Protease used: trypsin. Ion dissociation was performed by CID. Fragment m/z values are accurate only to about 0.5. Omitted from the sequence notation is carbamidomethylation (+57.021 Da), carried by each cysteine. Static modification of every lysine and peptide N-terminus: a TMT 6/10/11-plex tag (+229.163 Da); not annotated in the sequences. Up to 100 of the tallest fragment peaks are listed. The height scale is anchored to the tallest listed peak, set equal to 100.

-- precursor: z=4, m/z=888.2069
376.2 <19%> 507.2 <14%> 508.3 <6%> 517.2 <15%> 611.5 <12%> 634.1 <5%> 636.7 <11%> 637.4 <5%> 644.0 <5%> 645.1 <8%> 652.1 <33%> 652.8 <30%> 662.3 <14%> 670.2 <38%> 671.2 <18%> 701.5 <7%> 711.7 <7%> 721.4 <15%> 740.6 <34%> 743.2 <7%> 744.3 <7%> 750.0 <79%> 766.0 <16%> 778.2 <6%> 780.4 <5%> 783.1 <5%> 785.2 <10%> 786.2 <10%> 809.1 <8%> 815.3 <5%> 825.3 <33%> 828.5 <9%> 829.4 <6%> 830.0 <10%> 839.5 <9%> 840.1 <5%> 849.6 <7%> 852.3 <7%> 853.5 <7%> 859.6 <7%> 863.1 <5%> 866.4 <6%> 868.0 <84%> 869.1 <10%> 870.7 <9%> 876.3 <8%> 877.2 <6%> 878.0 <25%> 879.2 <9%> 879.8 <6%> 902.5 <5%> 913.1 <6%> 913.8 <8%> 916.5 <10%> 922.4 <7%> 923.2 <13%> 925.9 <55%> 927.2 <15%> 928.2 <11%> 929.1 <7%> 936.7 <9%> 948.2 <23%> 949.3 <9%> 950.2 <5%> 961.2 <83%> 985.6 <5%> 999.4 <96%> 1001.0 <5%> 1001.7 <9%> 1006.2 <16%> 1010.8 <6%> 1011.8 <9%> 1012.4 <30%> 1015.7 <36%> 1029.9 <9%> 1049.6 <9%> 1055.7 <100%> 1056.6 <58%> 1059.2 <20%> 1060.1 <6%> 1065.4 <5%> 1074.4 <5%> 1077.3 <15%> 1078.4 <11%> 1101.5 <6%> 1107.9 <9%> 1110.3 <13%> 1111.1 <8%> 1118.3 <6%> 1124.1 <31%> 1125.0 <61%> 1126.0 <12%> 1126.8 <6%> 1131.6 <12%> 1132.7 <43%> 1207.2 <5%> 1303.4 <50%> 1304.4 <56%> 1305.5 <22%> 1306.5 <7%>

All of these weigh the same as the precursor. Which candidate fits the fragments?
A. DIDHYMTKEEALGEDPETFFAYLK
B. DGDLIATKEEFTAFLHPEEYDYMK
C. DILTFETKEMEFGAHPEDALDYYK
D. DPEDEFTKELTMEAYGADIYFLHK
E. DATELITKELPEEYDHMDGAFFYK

B, DGDLIATKEEFTAFLHPEEYDYMK.

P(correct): 0.99
Interpreted peaks: b15++ = 1055.7, b14++ = 999.4, b19+++ = 868.0, b16+++ = 750.0, b13++ = 925.9, y8 = 1303.4, y3 = 670.2, y8++ or y3-H2O = 652.1, b18+++ = 825.3, b16++ = 1124.1, y5 = 948.2, y1 = 376.2, y3 13C = 671.2, b10++ = 766.0, b3 = 517.2, y6 = 1077.3, y2 = 507.2, b8++ = 636.7, y6 13C = 1078.4, y4 = 785.2, b13-H2O++ or b20-H2O+++ = 916.5, y13++ or y19+++ = 936.7, y5 13C = 949.3, b11++ = 839.5, b5 = 743.2, y2 13C = 508.3